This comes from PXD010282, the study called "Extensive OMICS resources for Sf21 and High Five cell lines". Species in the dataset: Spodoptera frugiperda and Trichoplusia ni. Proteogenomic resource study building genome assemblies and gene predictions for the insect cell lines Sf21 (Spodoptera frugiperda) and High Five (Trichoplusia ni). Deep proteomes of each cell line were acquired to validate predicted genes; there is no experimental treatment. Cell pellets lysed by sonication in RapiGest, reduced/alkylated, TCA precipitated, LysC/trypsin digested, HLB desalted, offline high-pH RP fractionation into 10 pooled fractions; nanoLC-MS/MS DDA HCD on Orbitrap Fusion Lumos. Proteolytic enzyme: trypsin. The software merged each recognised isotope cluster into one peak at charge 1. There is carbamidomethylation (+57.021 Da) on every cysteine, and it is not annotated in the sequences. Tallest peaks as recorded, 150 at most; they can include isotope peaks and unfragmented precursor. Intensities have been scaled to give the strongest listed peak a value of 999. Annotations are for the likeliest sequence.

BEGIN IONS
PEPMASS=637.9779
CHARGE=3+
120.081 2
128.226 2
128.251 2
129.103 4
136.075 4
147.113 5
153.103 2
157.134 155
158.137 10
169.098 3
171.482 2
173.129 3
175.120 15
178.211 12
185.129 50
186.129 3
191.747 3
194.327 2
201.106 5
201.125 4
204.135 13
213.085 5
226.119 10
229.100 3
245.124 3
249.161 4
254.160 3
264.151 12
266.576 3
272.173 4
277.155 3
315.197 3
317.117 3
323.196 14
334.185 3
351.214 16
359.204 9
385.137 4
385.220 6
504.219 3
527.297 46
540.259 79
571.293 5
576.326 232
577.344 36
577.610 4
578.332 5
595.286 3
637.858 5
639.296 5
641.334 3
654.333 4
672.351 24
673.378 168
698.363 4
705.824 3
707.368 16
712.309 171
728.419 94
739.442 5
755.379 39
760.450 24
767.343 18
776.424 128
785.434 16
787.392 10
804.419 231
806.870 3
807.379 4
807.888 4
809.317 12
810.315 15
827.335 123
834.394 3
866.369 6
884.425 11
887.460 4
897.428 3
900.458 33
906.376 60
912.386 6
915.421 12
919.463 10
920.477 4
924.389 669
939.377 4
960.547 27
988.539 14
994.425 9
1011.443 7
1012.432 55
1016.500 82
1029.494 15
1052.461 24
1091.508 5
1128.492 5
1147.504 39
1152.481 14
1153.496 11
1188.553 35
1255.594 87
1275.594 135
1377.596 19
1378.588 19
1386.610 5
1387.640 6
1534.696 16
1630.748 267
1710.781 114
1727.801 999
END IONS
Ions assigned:
120.081,immonium F
157.134,a2
158.137,a2 isotope
175.120,y1
185.129,b2
201.106,int. PM-28
213.085,int. PN(deam)
226.119,int. PQ
229.100,int. PM
245.124,y2-17
254.160,int. PR
351.214,int. PPR
385.137,int. PN(deam)GD
540.259,y4
576.326,int. PPRPQ
673.378,int. PPRPQP
707.368,int. PRPQPM
712.309,y6
760.450,b7
806.870,y14-18(2+)
807.379,y14-18(2+) isotope
810.315,y7-17
827.335,y7
906.376,y8-18
924.389,y8
960.547,a9
988.539,b9
1152.481,y10
1377.596,y12
1378.588,y12 isotope
1630.748,y14
1710.781,y15-17
1727.801,y15
Candidates: {"ALPPRPQPMPN(deam)GDMFSR": "confident"}
Elemental formula: C83H130N24O24S2 | Error: -0.7 ppm | Share of listed intensity explained: 69% | Organism: Trichoplusia ni | Order not fixed by the main ion series: A1-L2, P4-R5, P6-Q7, P8-M9, G12-D13, M14-S16